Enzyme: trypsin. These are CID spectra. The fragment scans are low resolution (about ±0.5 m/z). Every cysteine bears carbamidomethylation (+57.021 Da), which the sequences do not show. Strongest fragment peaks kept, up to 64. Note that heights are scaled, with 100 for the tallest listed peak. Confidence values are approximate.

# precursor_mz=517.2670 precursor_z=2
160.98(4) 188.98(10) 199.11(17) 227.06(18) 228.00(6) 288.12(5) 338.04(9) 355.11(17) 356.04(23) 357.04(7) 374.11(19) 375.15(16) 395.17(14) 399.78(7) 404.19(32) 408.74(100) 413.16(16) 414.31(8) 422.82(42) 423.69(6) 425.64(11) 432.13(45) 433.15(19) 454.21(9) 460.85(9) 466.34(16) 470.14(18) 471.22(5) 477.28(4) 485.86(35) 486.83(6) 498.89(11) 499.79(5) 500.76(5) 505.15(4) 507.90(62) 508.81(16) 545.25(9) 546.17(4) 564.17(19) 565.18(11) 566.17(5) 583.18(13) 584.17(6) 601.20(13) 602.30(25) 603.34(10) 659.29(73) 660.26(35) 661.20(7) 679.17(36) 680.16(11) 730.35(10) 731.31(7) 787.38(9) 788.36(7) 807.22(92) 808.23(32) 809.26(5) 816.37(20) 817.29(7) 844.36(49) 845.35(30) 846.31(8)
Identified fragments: 288.12 -> y2+, 375.15 -> y3+, 432.13 -> y4+, 545.25 -> y5+, 602.30 -> y6+, 659.29 -> y7+, 730.35 -> y8+, 787.38 -> y9+, 844.36 -> y10+, 422.82 -> y10++, 466.34 -> y11++, 188.98 -> b2+, 374.11 -> b5+, 601.20 -> b8+, 356.04 -> b5-H2O+, 413.16 -> b6-H2O+, 470.14 -> b7-H2O+, 583.18 -> b8-H2O+, 160.98 -> a2+, 507.90 -> p-H2O++, 357.04 -> b5-H2O+ iso1, 471.22 -> b7-H2O+ iso1, 546.17 -> y5+ iso1, 584.17 -> b8-H2O+ iso1, 603.34 -> y6+ iso1, 660.26 -> y7+ iso1, 845.35 -> y10+ iso1
ID: TSGGAGGLGSLR via the M+1 peak
Posterior probability: 85%
Other possibilities: none of these - 15%
Modified residues: none
Elemental formula: C41H73N15O16
Calculated monoisotopic mass: 1031.5360 Da
Neutral mass: 1032.519 Da (M+1 peak)